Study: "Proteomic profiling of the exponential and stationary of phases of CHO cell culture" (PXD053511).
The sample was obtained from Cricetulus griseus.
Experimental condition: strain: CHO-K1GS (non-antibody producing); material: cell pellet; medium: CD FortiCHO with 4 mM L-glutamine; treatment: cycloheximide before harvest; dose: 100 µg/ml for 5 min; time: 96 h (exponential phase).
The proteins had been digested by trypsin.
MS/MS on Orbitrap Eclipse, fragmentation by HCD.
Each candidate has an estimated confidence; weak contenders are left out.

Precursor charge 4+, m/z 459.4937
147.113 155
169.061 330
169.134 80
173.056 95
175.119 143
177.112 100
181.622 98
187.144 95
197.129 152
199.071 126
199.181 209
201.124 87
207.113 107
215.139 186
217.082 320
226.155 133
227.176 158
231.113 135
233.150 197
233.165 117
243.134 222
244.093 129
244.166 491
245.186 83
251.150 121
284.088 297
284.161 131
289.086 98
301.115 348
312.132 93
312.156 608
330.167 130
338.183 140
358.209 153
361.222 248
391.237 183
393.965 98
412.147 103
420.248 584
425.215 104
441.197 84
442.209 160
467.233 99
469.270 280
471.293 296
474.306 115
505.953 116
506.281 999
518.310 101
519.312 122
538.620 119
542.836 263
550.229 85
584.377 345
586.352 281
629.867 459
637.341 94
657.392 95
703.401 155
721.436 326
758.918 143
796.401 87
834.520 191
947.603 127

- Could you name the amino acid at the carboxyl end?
  Lysine, K.

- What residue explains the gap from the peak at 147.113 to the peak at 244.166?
  Subtraction gives 97.053, which matches the residue mass of proline (P) (97.053).

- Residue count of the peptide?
  The peptide is 16 residues long.

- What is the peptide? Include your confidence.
  #1 EGDQFSSHLIHLLNPK, probability 99%

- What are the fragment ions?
  147.113: y1; 169.061: b2-H2O; 173.056: internal GD; 199.181: internal LI-CO; 226.155: y2-H2O; 227.176: internal LI; 244.093: internal DQ; 244.166: y2; 251.150: internal HL; 284.088: b3-H2O; 301.115: internal GDQ; 312.132: internal SSH; 338.183: internal SHL; 358.209: y3; 361.222: y6++; 391.237: y10+++; 412.147: b4-H2O; 420.248: y11+++; 425.215: internal SSHL; 469.270: y12+++; 471.293: y4; 474.306: y8++; 542.836: y9++; 584.377: y5; 586.352: y10++; 629.867: y11++; 703.401: y12++; 721.436: y6; 758.918: y13-NH3++; 796.401: b14++; 834.520: y7; 947.603: y8

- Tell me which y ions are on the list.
  y1, y2, y3, y4, y5, y6, y7, y8, y9, y10, y11 and y12.

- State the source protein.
  Phospholipase A-2-activating protein (Plaa, G3HH63), residues 635 to 650.